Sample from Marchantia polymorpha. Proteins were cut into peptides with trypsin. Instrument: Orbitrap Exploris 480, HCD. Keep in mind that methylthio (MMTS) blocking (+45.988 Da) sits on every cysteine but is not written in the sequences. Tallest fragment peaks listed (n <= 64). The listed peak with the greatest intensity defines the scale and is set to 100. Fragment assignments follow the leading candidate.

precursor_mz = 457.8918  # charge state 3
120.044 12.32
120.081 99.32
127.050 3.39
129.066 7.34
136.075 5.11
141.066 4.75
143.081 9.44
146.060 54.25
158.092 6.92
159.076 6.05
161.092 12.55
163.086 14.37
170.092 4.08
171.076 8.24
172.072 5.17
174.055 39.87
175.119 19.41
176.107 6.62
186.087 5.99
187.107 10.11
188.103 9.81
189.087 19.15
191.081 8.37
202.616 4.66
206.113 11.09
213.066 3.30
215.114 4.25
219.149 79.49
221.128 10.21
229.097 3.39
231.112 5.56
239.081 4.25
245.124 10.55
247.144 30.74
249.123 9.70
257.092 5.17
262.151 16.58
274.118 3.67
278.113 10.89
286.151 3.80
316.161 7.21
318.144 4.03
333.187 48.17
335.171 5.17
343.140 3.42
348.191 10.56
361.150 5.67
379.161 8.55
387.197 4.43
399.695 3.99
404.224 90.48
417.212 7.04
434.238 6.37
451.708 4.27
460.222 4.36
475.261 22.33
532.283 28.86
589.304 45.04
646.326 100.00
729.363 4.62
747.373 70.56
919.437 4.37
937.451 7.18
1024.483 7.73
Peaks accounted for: 120.08: immonium F; 129.07: int GA; 141.07: int TG-H2O; 143.08: int AA; 158.09: y1-NH3; 159.08: int TG; 161.09: int TS-CO; 171.08: int TS-H2O; 172.07: int GGG; 175.12: y1; 186.09: int GGA; 189.09: int TS; 202.62: y4(2+); 219.15: a2; 221.13: int FT-CO; 231.11: int FT-H2O; 245.12: y2-NH3; 247.14: b2; 249.12: int FT; 262.15: y2; 278.11: int SW[Trp->Kynurenin]; 286.15: y7-H2O(2+); 316.16: y3-NH3; 333.19: y3; 348.19: b3; 361.15: int TSW[Trp->Kynurenin]-H2O; 379.16: int TSW[Trp->Kynurenin]; 387.20: y4-NH3; 404.22: y4; 417.21: b4-H2O; 460.22: y10-H2O(2+); 475.26: y5; 532.28: y6; 589.30: y7; 646.33: y8; 729.36: y9-H2O; 747.37: y9; 919.44: y10-H2O; 937.45: y10; 1024.48: y11
Matches: {"VFTSW[Trp->Kynurenin]TGGGAAASR": "90%"}
Mods: oxidation to kynurenine on W5
Elemental formula: C59H90N18O20
Calculated mass: 1370.6579 Da
Precursor error: -3.1 ppm
Share of listed intensity explained: 79%
Bonds covered: 12 of 13
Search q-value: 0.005
Observed mass: 1370.654 Da
Residues whose order the peaks leave open: V1-F2